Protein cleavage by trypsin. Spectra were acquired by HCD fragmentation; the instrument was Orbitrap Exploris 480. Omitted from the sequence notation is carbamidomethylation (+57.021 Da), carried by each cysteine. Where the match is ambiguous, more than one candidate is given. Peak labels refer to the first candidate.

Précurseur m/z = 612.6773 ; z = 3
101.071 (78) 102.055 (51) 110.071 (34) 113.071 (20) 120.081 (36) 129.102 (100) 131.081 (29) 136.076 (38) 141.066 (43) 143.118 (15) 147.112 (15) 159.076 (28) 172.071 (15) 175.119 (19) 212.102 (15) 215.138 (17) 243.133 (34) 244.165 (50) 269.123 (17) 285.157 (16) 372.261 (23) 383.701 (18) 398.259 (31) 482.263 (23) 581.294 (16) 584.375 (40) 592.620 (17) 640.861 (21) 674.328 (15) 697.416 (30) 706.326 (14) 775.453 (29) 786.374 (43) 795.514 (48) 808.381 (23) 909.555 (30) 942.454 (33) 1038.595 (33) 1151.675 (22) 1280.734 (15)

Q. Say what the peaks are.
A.
  147.112 y1
  244.165 y2
  372.261 y3
  795.514 y7
  398.259 y7 2+
  909.555 y8
  1038.595 y9
  1151.675 y10
  1280.734 y11
  640.861 y11 2+
  697.416 y12 2+
  775.453 y14 2+
  159.076 b2
  129.102 y1-H2O
  141.066 b2-H2O
  269.123 b3-H2O
  131.081 a2
  285.157 internal QGV
  101.071 imm Q
  102.055 imm E

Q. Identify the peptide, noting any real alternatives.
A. GTQGVIEIENPNLVKPK [99%]

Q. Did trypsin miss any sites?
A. No missed cleavages.

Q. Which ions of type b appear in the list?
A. b2.

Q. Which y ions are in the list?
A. y1, y2, y3, y7, y8, y9, y10, y11, y12 and y14.

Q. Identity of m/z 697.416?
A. The ion observed at m/z 697.416 is y12 2+. It represents the last 12 residues (IEIENPNLVKPK), charge 2+.